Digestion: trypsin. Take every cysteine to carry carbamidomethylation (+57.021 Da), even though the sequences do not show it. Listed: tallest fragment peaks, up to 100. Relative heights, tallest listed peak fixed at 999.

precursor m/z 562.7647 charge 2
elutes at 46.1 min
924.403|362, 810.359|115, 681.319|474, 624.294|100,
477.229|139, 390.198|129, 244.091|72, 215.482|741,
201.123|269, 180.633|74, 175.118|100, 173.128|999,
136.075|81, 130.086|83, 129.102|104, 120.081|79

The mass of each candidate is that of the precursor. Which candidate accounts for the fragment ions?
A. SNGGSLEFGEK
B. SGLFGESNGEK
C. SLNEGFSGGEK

C

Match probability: 99%
Annotated peaks:
  390.198 y4
  477.229 y5
  624.294 y6
  681.319 y7
  810.359 y8
  924.403 y9
  201.123 b2
  129.102 y1-H2O
  130.086 y1-NH3
  173.128 a2
  244.091 internal NE
  120.081 F immonium